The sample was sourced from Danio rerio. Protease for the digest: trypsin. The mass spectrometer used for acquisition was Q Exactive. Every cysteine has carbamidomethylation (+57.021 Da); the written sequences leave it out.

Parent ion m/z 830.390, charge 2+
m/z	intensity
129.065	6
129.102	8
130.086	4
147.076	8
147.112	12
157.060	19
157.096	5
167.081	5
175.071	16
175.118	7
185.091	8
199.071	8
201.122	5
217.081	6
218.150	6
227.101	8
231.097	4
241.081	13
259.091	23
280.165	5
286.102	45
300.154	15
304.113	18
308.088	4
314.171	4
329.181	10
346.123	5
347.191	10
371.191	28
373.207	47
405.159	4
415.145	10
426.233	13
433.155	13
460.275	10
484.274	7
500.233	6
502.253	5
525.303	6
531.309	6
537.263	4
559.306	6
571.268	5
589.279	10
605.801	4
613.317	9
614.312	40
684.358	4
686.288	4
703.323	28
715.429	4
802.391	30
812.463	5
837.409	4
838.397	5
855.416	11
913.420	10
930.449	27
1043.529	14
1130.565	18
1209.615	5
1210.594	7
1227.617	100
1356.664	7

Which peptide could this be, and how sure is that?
{"SSEEPSLQVNSEPEK": "99%"}

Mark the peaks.
129.102 y1-18 | 130.086 y1-17 | 147.076 a2 | 147.112 y1 | 157.060 b2-18 | 157.096 int PS-28 | 167.081 int PS-18 | 175.071 b2 | 185.091 int PS | 199.071 int SE-18 | 201.122 int SL | 217.081 int SE | 227.101 int EP | 231.097 int EE-28 | 241.081 int EE-18 | 259.091 int EE | 286.102 b3-18 | 304.113 b3 | 329.181 int SLQ | 346.123 int SEE | 373.207 y3 | 405.159 a4 | 415.145 b4-18 | 426.233 int PSLQ | 433.155 b4 | 502.253 y4 | 525.303 int PSLQV | 571.268 y5-18 | 589.279 y5 | 605.801 y11-17^2 | 614.312 y11^2 | 703.323 y6 | 802.391 y7 | 913.420 y8-17 | 930.449 y8 | 1043.529 y9 | 1130.565 y10 | 1209.615 y11-18 | 1210.594 y11-17 | 1227.617 y11 | 1356.664 y12

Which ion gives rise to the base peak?
The ion observed at m/z 1227.617 is y11. It represents the last 11 residues (PSLQVNSEPEK), charge 1+.

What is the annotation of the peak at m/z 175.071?
At m/z 175.071 the ion is b2, which denotes the first 2 residues (SS), charge 1+.

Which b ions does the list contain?
b2, b3 and b4.

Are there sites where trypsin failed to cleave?
No missed sites.